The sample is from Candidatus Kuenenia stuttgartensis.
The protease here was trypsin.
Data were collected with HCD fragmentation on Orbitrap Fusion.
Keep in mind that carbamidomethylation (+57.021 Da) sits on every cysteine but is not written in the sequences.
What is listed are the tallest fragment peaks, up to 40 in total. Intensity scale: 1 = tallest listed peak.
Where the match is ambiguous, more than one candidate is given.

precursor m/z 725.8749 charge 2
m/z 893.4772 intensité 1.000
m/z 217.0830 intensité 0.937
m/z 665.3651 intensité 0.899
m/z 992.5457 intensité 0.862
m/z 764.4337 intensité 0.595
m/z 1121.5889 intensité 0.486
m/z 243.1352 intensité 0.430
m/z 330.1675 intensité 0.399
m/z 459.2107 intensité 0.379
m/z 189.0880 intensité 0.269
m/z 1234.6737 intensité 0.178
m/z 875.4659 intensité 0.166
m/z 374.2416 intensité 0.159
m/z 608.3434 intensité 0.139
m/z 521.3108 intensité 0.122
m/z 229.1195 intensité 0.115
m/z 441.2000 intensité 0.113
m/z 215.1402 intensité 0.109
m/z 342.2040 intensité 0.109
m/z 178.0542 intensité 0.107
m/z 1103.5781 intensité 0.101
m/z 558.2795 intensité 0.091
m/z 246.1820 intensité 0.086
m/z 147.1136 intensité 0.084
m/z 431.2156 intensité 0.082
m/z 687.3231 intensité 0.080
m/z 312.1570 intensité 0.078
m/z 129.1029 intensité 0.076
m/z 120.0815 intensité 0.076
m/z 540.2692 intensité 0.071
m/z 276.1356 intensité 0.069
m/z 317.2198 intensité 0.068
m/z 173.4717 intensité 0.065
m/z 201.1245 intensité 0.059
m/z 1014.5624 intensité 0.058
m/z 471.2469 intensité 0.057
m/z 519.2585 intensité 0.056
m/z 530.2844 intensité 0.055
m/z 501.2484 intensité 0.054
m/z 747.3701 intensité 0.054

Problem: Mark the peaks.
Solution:
mz,ion
147.1136,y1 +K
246.1820,y2 +V
317.2198,y3 +A
374.2416,y4 +G
521.3108,y5 +F
608.3434,y6 +S
665.3651,y7 +G
764.4337,y8 +V
893.4772,y9 +E
992.5457,y10 +V
1121.5889,y11 +E
1234.6737,y12 +L
217.0830,b2 +SE
330.1675,b3 +L
459.2107,b4 +E
558.2795,b5 +V
687.3231,b6 +E
129.1029,y1-H2O
875.4659,y9-H2O
1103.5781,y11-H2O
312.1570,b3-H2O
441.2000,b4-H2O
540.2692,b5-H2O
189.0880,a2
431.2156,a4
530.2844,a5
201.1245,int(EV-CO)
215.1402,int(EL-CO)
229.1195,int(EV)
243.1352,int(EL)
276.1356,int(FGA)
342.2040,int(LEV)
471.2469,int(ELEV)
120.0815,F immonium

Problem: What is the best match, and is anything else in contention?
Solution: SELEVEVGSFGAVK
Estimated confidence: 0.99
Competing matches: none close

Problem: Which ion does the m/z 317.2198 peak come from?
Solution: m/z 317.2198: y3, the last 3 residues (AVK), charge 1+.